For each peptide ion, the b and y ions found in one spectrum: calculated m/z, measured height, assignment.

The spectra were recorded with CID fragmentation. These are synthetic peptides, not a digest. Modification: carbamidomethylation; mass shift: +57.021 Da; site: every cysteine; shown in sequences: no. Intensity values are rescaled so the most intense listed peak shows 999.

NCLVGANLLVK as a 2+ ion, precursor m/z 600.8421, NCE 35
246.181  60 = y2
275.081  260 = b2
329.218  70 = y6^2
359.265  60 = y3
388.165  460 = b3
463.805  20 = y9^2
472.349  90 = y4
487.233  549 = b4
544.255  190 = b5
586.392  190 = y5
615.292  30 = b6
657.429  80 = y6
714.451  999 = y7
729.335  30 = b7
813.519  609 = y8
842.419  30 = b8
926.603  430 = y9
955.503  110 = b9
1054.571  140 = b10

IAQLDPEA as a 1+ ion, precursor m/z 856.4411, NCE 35
313.187  110 = b3
316.150  140 = y3
426.271  50 = b4
431.177  80 = y4
541.298  999 = b5
544.261  40 = y5
638.351  30 = b6
672.320  90 = y6
743.357  20 = y7
767.393  230 = b7

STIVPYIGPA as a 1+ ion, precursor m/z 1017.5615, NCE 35
357.213  30 = y4
401.239  10 = b4
498.292  10 = b5
617.329  999 = y6
661.356  90 = b6
716.398  110 = y7
774.440  639 = b7
829.482  30 = y8
831.461  330 = b8
928.514  10 = b9

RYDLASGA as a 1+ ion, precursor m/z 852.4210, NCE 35
320.172  100 = b2
418.230  250 = y5
435.199  999 = b3
548.283  200 = b4
619.320  160 = b5
696.320  20 = y7
706.352  110 = b6
763.373  200 = b7

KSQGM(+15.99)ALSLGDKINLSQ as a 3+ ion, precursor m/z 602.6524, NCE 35
234.108  97 = y2
344.193  11 = b3
347.193  32 = y3
366.689  21 = b7^2
401.214  32 = b4
410.205  32 = b8^2
437.735  21 = y8^2
461.235  43 = y4
466.747  97 = b9^2
494.277  32 = y9^2
495.258  75 = b10^2
537.793  43 = y10^2
548.250  118 = b5
552.771  21 = b11^2
574.320  43 = y5
616.819  32 = b12^2
619.287  32 = b6
673.361  118 = b13^2
702.414  21 = y6
730.382  183 = b14^2
732.371  118 = b7
786.924  687 = b15^2
817.441  64 = y7
819.403  75 = b8
830.440  999 = b16^2
839.427  43 = y16^2
874.463  183 = y8
932.487  43 = b9
987.547  11 = y9
1074.579  21 = y10
1104.535  11 = b11

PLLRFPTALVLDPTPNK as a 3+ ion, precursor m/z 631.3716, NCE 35
211.144  40 = b2
261.156  30 = y2
278.658  30 = y5^2
314.202  10 = b5^2
324.228  20 = b3
358.208  90 = y3
362.729  10 = b6^2
392.714  30 = y7^2
413.253  60 = b7^2
442.248  80 = y8^2
448.771  190 = b8^2
459.256  30 = y4
480.329  40 = b4
498.790  90 = y9^2
505.313  749 = b9^2
534.308  50 = y10^2
554.847  999 = b10^2
556.309  699 = y5
584.832  50 = y11^2
611.390  529 = b11^2
668.903  879 = b12^2
671.336  480 = y6
706.893  40 = y13^2
717.429  60 = b13^2
724.450  30 = b6
767.953  210 = b14^2
784.420  679 = y7
816.480  70 = b15^2
825.498  110 = b7
841.485  220 = y15^2
873.501  100 = b16^2
883.488  200 = y8
896.535  190 = b8
898.027  180 = y16^2
996.572  40 = y9
1009.619  230 = b9
1067.609  20 = y10
1108.688  70 = b10
1336.799  10 = b12

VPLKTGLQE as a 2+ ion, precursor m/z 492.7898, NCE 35
148.060  20 = y1
197.128  30 = b2
276.119  20 = y2
310.213  10 = b3
394.729  20 = y7^2
419.263  90 = b8^2
438.307  30 = b4
443.256  999 = y8^2
547.272  40 = y5
675.367  60 = y6
709.461  40 = b7
788.451  120 = y7
837.519  60 = b8
885.504  40 = y8

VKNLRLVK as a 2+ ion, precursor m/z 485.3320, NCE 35
147.113  100 = y1
228.171  170 = b2
246.181  40 = y2
258.187  60 = y4^2
342.214  70 = b3
359.265  70 = y3
362.745  60 = b6^2
371.750  110 = y6^2
412.279  320 = b7^2
435.798  519 = y7^2
455.298  90 = b4
515.366  70 = y4
611.399  70 = b5
628.450  180 = y5
724.483  300 = b6
742.493  999 = y6
823.551  619 = b7
870.588  30 = y7

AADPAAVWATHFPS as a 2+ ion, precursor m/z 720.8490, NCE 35
203.103  30 = y2
258.108  50 = b3
350.171  170 = y3
355.161  50 = b4
426.198  70 = b5
487.230  180 = y4
497.235  270 = b6
508.253  10 = y9^2
543.772  10 = y10^2
546.267  50 = b11^2
588.278  270 = y5
592.298  959 = y11^2
596.304  809 = b7
619.801  110 = b12^2
649.812  150 = y12^2
659.315  519 = y6
668.328  599 = b13^2
685.330  60 = y13^2
782.383  360 = b8
845.394  999 = y7
853.420  200 = b9
944.462  370 = y8
954.468  190 = b10
1015.500  160 = y9
1086.537  30 = y10
1091.527  230 = b11
1183.589  150 = y11
1238.595  519 = b12
1298.616  30 = y12

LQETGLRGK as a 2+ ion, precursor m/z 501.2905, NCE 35
204.134  30 = y2
242.150  350 = b2
360.235  60 = y3
371.193  190 = b3
380.719  40 = y7^2
399.727  10 = b7^2
428.238  20 = b8^2
444.749  220 = y8^2
472.240  40 = b4
473.319  80 = y4
529.262  10 = b5
530.341  220 = y5
631.389  460 = y6
760.431  999 = y7
798.447  50 = b7
855.468  30 = b8
888.490  20 = y8

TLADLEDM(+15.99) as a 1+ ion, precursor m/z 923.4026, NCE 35
281.080  70 = y2
286.176  10 = b3
401.203  60 = b4
410.123  150 = y3
514.287  290 = b5
523.207  180 = y4
638.234  360 = y5
643.330  579 = b6
709.271  699 = y6
758.357  999 = b7
822.355  20 = y7

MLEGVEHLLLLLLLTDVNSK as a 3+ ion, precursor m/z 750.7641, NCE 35
234.145  20 = y2
245.132  10 = b2
348.188  60 = y3
374.174  10 = b3
398.687  10 = b7^2
431.196  10 = b4
445.253  20 = y8^2
447.256  80 = y4
455.229  20 = b8^2
501.795  10 = y9^2
511.771  30 = b9^2
558.337  20 = y10^2
562.283  490 = y5
568.313  60 = b10^2
614.879  20 = y11^2
624.855  370 = b11^2
659.307  20 = b6
663.331  549 = y6
681.397  999 = b12^2
737.939  759 = b13^2
776.415  320 = y7
794.481  549 = b14^2
796.366  20 = b7
845.005  669 = b15^2
861.014  20 = y15^2
889.499  120 = y8
902.518  160 = b16^2
910.548  10 = y16^2
952.052  260 = b17^2
1002.583  40 = y9
1003.580  30 = y18^2
1009.074  90 = b18^2
1022.534  50 = b9
1052.590  120 = b19^2
1135.618  50 = b10
1248.702  110 = b11
1361.786  90 = b12
1474.870  20 = b13